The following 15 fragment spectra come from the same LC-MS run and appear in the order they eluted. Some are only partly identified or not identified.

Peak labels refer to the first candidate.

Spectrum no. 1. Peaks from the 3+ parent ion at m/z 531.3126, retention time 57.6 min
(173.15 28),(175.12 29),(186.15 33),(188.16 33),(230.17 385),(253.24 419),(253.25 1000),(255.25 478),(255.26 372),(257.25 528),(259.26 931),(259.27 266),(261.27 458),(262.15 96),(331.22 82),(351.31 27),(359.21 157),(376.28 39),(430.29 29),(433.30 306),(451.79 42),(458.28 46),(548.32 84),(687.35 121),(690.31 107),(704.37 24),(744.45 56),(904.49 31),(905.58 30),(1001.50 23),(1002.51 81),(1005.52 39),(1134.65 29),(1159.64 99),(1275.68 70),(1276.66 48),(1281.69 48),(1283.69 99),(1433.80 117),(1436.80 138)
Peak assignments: [(230.17, "tag ion"), (331.22, "a1+"), (359.21, "b1+"), (376.28, "y1+"), (430.29, "a2+"), (433.30, "y2+"), (458.28, "b2+"), (548.32, "y3+"), (687.35, "b5+"), (905.58, "y4+"), (1134.65, "y7+"), (1159.64, "b7+")]
Match: (+229.16)-EVGGDK(+229.16)N(+0.98)GK(+229.16)
Confidence: very likely
Other contenders: none close
Chemical formula: C60[13C]12H121N14[15N]3O22
Precursor mass error: -1.6 ppm
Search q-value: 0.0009

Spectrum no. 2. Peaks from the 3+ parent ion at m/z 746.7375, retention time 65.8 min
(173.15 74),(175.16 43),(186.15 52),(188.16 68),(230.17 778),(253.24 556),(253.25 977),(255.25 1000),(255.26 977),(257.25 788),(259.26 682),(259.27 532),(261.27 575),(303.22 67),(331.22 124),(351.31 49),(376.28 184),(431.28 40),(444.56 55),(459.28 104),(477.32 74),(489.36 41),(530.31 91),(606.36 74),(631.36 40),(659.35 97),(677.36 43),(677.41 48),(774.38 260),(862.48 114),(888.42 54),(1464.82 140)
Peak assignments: [(230.17, "tag ion"), (303.22, "a1+"), (331.22, "b1+"), (376.28, "y1+"), (431.28, "a2+"), (459.28, "b2+"), (477.32, "y2+"), (530.31, "b3+"), (606.36, "y3+"), (631.36, "a4+"), (659.35, "b4+"), (774.38, "b5+"), (862.48, "y6+"), (888.42, "b6+"), (1464.82, "y9+")]
Match: (+229.16)-TQAEN(+0.98)NMK(+229.16)GQAETK(+229.16)
Confidence: very likely
Other contenders: none close
Chemical formula: C85[13C]12H163N22[15N]3O32S
Precursor mass error: -1.1 ppm
Protein match: Uncharacterized protein (MGAL_10B060635, A0A8B6GB76)

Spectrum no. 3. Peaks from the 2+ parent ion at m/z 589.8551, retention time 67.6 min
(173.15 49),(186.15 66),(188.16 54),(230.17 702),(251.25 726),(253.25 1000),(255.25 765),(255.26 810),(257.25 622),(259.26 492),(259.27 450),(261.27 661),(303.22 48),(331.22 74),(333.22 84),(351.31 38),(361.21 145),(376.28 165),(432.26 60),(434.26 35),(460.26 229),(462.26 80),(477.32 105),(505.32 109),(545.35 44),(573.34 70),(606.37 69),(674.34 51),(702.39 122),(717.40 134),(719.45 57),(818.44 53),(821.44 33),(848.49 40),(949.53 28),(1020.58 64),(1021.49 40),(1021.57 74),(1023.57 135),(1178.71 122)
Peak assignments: [(230.17, "tag ion"), (376.28, "y1+"), (460.26, "b4+"), (477.32, "y2+"), (573.34, "b5+"), (606.37, "y3+"), (702.39, "b6+"), (719.45, "y4+"), (1178.71, "parent+")]
Match: GFRVIETK(+229.16)
Confidence: toss-up
Other contenders: none close

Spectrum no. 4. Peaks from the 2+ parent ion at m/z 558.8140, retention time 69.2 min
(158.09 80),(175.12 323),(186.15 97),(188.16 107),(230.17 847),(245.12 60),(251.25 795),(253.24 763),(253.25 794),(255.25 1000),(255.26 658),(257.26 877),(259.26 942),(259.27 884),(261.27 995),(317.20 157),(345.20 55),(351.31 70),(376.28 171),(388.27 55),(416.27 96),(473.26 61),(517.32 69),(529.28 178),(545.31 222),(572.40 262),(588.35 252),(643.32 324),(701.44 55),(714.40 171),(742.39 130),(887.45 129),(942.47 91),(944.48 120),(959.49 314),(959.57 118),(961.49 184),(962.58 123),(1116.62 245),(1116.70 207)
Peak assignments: [(158.09, "y1-NH3+"), (175.12, "y1+"), (230.17, "tag ion"), (245.12, "y2-NH3+"), (529.28, "b3+"), (588.35, "y5+"), (643.32, "b4+"), (714.40, "a5+"), (742.39, "b5+"), (1116.62, "parent+")]
Match: (+229.16)-PSDNVLSR
Confidence: likely
Other contenders: none close

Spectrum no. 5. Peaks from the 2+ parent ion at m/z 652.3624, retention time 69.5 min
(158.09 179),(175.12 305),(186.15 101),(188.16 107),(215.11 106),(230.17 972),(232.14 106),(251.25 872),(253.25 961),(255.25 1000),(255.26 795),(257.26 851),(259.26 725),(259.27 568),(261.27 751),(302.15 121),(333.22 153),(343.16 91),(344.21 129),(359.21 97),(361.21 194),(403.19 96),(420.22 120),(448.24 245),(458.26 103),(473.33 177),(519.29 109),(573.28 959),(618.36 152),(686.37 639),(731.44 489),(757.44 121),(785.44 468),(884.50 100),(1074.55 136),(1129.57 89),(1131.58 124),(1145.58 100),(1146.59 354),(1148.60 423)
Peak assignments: [(158.09, "y1-NH3+"), (175.12, "y1+"), (215.11, "y2-NH3+"), (230.17, "tag ion"), (232.14, "y2+"), (302.15, "y3-NH3+"), (343.16, "internal NDL"), (344.21, "b1+"), (403.19, "y4-NH3+"), (420.22, "y4+"), (458.26, "b2+"), (519.29, "y5+"), (573.28, "b3+"), (618.36, "y6+"), (686.37, "b4+"), (731.44, "y7+"), (757.44, "a5+"), (785.44, "b5+"), (884.50, "b6+")]
Match: (+229.16)-NNDLVVTSGR
Confidence: likely
Other contenders: none close

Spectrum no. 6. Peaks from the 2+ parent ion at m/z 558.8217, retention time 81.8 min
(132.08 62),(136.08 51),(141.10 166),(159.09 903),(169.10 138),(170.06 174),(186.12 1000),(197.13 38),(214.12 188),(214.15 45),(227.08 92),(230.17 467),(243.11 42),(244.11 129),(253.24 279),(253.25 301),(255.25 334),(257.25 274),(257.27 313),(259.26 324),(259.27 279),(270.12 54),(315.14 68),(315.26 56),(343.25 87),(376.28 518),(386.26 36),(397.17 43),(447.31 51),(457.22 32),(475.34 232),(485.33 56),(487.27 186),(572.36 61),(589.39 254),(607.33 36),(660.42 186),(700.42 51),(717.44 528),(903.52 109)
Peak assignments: [(159.09, "immonium W"), (186.12, "a2+"), (214.12, "b2+"), (230.17, "tag ion"), (243.11, "internal GAN"), (244.11, "internal WG"), (315.14, "internal WGA"), (376.28, "y1+"), (457.22, "b4+"), (475.34, "y2+"), (572.36, "y3-NH3+"), (589.39, "y3+"), (660.42, "y4+"), (700.42, "y5-NH3+"), (717.44, "y5+"), (903.52, "y6+")]
Match: NVWGANVK(+229.16)
Confidence: near certain
Other contenders: none close
Chemical formula: C48[13C]4H82N13[15N]O13
Precursor mass error: -0.2 ppm
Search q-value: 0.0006

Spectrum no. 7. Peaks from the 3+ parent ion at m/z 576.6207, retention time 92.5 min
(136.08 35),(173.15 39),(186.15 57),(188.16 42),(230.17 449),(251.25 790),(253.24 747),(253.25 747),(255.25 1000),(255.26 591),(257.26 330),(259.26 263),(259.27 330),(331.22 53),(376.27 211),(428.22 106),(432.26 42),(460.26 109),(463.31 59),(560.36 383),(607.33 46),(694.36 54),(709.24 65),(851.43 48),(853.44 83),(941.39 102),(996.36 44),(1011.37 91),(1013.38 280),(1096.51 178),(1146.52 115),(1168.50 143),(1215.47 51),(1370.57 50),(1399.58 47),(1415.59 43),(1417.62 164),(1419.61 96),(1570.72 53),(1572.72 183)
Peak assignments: [(136.08, "immonium Y"), (230.17, "tag ion"), (331.22, "b1+"), (376.27, "y1+"), (432.26, "a2+"), (460.26, "b2+"), (463.31, "y2+"), (560.36, "y3+"), (607.33, "b3+"), (694.36, "b4+"), (1168.50, "b8+")]
Match: (+229.16)-TEFSYSSDPSK(+229.16), carrying a sodium ion in place of a proton (+21.982 Da) at an undetermined site
Confidence: toss-up
Other contenders: none close

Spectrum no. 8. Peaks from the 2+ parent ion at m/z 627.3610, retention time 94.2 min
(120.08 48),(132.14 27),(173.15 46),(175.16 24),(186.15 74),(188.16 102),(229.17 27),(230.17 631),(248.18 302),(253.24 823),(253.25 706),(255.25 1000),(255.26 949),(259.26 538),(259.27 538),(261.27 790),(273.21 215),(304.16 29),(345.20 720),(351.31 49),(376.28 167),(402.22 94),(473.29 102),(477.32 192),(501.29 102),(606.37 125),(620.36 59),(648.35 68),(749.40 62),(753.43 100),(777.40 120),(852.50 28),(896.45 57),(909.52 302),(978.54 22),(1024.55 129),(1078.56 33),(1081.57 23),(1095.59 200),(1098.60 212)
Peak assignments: [(120.08, "immonium F"), (230.17, "tag ion"), (304.16, "internal GVF"), (345.20, "b1+"), (376.28, "y1+"), (402.22, "b2+"), (473.29, "a3+"), (477.32, "y2+"), (501.29, "b3+"), (606.37, "y3+"), (620.36, "a4+"), (648.35, "b4+"), (749.40, "a5+"), (753.43, "y4+"), (777.40, "b5+"), (852.50, "y5+"), (909.52, "y6+")]
Match: (+229.16)-N(+0.98)GVFETK(+229.16)
Confidence: near certain
Other contenders: none close
Chemical formula: C51[13C]8H94N10[15N]2O17
Precursor mass error: +0.4 ppm
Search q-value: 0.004
Protein match: Neutral alpha-glucosidase AB (MGAL_10B088361, A0A8B6E2Z9)

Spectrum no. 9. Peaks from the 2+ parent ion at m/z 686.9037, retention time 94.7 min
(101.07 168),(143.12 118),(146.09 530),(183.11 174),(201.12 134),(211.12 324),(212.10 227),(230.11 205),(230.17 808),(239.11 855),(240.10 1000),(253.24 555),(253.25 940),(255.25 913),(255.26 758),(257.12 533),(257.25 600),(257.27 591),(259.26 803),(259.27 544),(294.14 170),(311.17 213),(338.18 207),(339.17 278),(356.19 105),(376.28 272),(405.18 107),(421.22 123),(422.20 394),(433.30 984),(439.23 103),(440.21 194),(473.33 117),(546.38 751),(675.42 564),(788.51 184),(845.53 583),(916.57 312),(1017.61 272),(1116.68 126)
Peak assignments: [(101.07, "a1+"), (183.11, "internal VT-H2O"), (201.12, "internal VT"), (212.10, "internal TAG-H2O"), (230.11, "internal TAG"), (230.17, "tag ion"), (239.11, "b2-H2O+"), (240.10, "b2-NH3+"), (257.12, "b2+"), (338.18, "b3-H2O+"), (339.17, "b3-NH3+"), (356.19, "b3+"), (376.28, "y1+"), (433.30, "y2+"), (439.23, "b4-H2O+"), (440.21, "b4-NH3+"), (546.38, "y3+"), (675.42, "y4+"), (788.51, "y5+"), (845.53, "y6+"), (916.57, "y7+"), (1017.61, "y8+"), (1116.68, "y9+")]
Match: QQVTAGLELGK(+229.16)
Confidence: near certain
Other contenders: none close
Chemical formula: C57[13C]4H106N15[15N]O19
Precursor mass error: +0.3 ppm
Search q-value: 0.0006
Protein match: Uncharacterized protein (MGAL_10B060635, A0A8B6GB76)

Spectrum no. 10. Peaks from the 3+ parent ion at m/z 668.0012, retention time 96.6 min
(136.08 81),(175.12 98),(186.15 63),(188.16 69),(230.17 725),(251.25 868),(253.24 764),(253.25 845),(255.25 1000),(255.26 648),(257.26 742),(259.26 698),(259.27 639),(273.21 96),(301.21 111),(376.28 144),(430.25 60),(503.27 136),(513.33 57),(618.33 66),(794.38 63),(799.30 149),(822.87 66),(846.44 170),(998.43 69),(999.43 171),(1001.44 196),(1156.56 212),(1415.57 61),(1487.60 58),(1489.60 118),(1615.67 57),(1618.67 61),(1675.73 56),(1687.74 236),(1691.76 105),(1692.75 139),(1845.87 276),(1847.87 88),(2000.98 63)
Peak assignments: [(230.17, "tag ion"), (273.21, "a1+"), (301.21, "b1+"), (376.28, "y1+"), (430.25, "b2+"), (618.33, "b4+"), (846.44, "b6+"), (1156.56, "y10+")]
Match: (+229.16)-AESTLDGGALGGGEC(+57.02)K(+229.16) and a sodium ion in place of a proton (+21.982 Da), position not fixed by the fragments
Confidence: toss-up
Other contenders: none close

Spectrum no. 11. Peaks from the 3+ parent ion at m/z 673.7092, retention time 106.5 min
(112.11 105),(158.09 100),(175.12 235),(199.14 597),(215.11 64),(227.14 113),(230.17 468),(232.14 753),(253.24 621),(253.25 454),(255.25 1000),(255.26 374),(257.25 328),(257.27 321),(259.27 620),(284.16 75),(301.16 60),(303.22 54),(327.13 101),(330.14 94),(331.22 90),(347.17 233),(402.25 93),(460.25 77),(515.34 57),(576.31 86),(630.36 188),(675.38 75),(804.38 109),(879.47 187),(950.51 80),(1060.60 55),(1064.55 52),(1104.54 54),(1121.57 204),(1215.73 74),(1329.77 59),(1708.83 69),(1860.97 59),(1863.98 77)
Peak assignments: [(158.09, "y1-NH3+"), (175.12, "y1+"), (215.11, "y2-NH3+"), (230.17, "tag ion"), (232.14, "y2+"), (303.22, "a1+"), (330.14, "y3-NH3+"), (331.22, "b1+"), (347.17, "y3+"), (402.25, "b2+"), (460.25, "y4+"), (515.34, "b3+"), (630.36, "b4+"), (804.38, "y7+"), (1215.73, "b7+"), (1329.77, "b8+")]
Match: (+229.16)-TALDK(+229.16)LDNTEIN(+0.98)GR
Confidence: near certain
Other contenders: none close
Chemical formula: C80[13C]8H149N21[15N]2O30
Precursor mass error: +0.4 ppm
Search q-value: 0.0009
Protein match: Splicing factor, arginine/serine-rich 4/5/6 (MGAL_10B067788, A0A8B6GG35)

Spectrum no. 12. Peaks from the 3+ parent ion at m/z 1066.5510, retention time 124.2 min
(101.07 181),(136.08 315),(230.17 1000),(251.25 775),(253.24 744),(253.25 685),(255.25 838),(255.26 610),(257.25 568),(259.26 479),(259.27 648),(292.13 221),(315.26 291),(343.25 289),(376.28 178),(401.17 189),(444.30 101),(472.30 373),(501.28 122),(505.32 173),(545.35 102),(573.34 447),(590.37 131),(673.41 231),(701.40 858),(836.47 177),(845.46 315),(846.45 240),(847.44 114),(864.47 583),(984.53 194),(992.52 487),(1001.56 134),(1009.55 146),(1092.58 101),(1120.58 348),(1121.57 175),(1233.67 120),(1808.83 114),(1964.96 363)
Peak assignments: [(101.07, "immonium Q"), (136.08, "immonium Y"), (230.17, "tag ion"), (292.13, "internal QY"), (315.26, "a1+"), (343.25, "b1+"), (376.28, "y1+"), (401.17, "internal PSSE"), (444.30, "a2+"), (472.30, "b2+"), (501.28, "y6++"), (505.32, "y2+"), (545.35, "a3+"), (573.34, "b3+"), (673.41, "a4+"), (701.40, "b4+"), (836.47, "a5+"), (845.46, "y5+"), (846.45, "b5-H2O+"), (847.44, "y12++"), (864.47, "b5+"), (984.53, "y6-NH3+"), (992.52, "b6+"), (1001.56, "y6+"), (1120.58, "b7+"), (1233.67, "b8+"), (1964.96, "y15+")]
Match: (+229.16)-LETQYQQLPSSEITFSN(+0.98)RPENEK(+229.16)
Confidence: near certain
Other contenders: none close
Chemical formula: C134[13C]8H223N33[15N]2O48
Precursor mass error: +0.6 ppm
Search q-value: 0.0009
Protein match: Vitellinogen open beta-sheet domain-containing protein (MGAL_10B011716, A0A8B6HL13)

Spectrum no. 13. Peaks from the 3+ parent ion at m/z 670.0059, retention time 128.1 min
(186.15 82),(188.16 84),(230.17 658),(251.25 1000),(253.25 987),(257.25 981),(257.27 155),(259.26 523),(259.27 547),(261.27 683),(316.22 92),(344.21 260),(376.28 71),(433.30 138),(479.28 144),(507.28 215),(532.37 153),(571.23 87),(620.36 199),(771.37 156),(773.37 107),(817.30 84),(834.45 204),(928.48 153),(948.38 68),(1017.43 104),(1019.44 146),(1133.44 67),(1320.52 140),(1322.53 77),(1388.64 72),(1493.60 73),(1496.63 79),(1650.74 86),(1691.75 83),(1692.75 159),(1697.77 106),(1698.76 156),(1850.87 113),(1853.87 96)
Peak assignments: [(230.17, "tag ion"), (316.22, "a1+"), (344.21, "b1+"), (376.28, "y1+"), (433.30, "y2+"), (479.28, "a2+"), (507.28, "b2+"), (532.37, "y3+"), (620.36, "b3+"), (834.45, "b5+"), (1388.64, "y11+")]
Match: (+229.16)-NYLVDMDSTADVGK(+229.16) + a sodium ion in place of a proton (+21.982 Da) (site open)
Confidence: very likely
Other contenders: none close
Protein match: Hemicentin (MGAL_10B047027, A0A8B6FU41)

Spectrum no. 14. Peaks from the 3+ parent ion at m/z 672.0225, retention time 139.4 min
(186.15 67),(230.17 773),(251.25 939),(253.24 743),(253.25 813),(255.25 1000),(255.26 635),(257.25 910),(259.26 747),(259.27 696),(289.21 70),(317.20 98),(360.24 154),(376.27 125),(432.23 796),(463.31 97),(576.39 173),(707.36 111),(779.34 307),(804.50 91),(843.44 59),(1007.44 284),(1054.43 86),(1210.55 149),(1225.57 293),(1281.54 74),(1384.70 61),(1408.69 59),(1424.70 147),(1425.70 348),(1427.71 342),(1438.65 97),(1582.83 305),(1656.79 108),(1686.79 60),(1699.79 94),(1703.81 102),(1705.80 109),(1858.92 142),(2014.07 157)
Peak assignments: -
Match: unassigned

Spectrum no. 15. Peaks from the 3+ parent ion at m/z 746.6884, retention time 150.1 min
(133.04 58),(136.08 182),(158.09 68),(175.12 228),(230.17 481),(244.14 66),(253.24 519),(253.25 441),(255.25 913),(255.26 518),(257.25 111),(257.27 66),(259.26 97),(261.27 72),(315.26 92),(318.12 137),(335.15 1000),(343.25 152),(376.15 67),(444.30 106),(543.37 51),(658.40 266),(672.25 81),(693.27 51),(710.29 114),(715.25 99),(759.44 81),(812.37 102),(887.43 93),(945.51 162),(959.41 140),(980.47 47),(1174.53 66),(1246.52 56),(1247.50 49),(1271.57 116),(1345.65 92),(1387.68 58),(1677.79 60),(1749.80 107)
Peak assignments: [(133.04, "immonium C(cam)"), (136.08, "immonium Y"), (158.09, "y1-NH3+"), (175.12, "y1+"), (230.17, "tag ion"), (315.26, "a1+"), (318.12, "y2-NH3+"), (335.15, "y2+"), (343.25, "b1+"), (376.15, "internal PYD"), (444.30, "b2+"), (543.37, "b3+"), (658.40, "b4+"), (693.27, "y5-NH3+"), (710.29, "y5+"), (759.44, "b5+"), (1271.57, "y10+")]
Match: (+229.16)-LTVDTADYEGVIPYDC(+57.02)R with a sodium ion in place of a proton (+21.982 Da) (unlocalised)
Confidence: very likely
Other contenders: none close
Protein match: ZP domain-containing protein (MGAL_10B092355B, A0A8B6GH00)

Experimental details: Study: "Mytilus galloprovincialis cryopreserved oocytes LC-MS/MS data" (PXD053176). organism=Mytilus galloprovincialis. Conditions of this sample: material: oocytes; multiplexed conditions: seawater control, DMSO 1.5 M, ethylene glycol 1.5 M, each cryoprotectant with flash freezing or monitored slow freezing; fraction: 3. The peptides come from proteins digested with trypsin. Data acquired on LTQ Orbitrap Elite.